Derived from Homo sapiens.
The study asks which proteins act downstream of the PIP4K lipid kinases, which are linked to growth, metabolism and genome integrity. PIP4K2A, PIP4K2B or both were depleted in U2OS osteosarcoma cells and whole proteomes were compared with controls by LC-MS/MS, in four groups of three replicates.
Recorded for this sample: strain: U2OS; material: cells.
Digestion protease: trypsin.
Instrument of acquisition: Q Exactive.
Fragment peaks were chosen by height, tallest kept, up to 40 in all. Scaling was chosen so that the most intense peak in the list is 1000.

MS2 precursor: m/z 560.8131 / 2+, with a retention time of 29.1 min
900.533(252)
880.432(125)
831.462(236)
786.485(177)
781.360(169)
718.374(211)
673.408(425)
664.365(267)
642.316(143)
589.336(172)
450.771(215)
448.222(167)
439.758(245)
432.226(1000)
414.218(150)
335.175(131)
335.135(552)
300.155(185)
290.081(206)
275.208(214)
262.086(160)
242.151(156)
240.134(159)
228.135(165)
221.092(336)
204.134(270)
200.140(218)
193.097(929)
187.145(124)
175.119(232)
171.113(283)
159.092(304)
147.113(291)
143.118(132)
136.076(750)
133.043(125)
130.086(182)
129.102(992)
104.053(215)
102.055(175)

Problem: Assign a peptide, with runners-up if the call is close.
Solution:
  GYNLLKPMGK | 0.99

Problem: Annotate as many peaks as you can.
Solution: {"104.05": "immonium M", "129.10": "y1-H2O", "130.09": "y1-NH3", "136.08": "immonium Y", "147.11": "y1", "193.10": "a2", "200.14": "int(NL-CO)", "204.13": "y2", "221.09": "b2", "228.14": "int(NL)", "335.14": "b3", "335.18": "y3", "414.22": "y4-H2O", "432.23": "y4", "448.22": "b4", "450.77": "y8²⁺", "673.41": "y6", "786.49": "y7", "900.53": "y8"}

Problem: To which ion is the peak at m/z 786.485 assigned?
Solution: m/z 786.485 is identified as y7, representing the last 7 residues (LLKPMGK), charge 1+.

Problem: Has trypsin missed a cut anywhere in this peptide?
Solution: Count: 0.

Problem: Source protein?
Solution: Synaptic vesicle membrane protein VAT-1 homolog (VAT1, Q99536), residues 272 to 281.

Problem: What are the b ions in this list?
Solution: b2, b3 and b4.